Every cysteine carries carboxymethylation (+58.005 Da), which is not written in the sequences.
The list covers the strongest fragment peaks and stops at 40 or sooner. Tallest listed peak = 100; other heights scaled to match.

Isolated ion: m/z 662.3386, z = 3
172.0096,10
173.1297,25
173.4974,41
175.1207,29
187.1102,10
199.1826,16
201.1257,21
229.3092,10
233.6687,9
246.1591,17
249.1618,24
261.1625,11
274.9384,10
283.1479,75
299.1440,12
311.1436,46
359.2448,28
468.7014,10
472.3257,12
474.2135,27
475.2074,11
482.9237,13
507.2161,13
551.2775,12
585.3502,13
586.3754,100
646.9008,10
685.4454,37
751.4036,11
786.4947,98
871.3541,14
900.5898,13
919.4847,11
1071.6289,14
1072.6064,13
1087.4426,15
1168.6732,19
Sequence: FYYIDDPN[+0.9840]GLTVNIIAR
Probability correct: 0.95
PTMs: deamidation on N8
Calculated mass: 1983.9942 Da
Matched intensity: 67%
Backbone bonds with an ion: 12 of 16
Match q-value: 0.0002
Observed mass: 1983.994 Da
Residues whose order the peaks leave open: I4-D6, N8-L10
Annotation: int. TV-CO at 173.1297, y1+ at 175.1207, int. TV at 201.1257, y2+ at 246.1591, a2+ at 283.1479, b2+ at 311.1436, y3+ at 359.2448, y4+ at 472.3257, b3+ at 474.2135, int. YIDD at 507.2161, y5+ at 586.3754, y6+ at 685.4454, y7+ at 786.4947, y16++ at 919.4847, y10+ at 1071.6289, y11+ at 1168.6732

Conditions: The sample derives from Sus scrofa. enzyme=trypsin. The spectra were recorded on Orbitrap Fusion.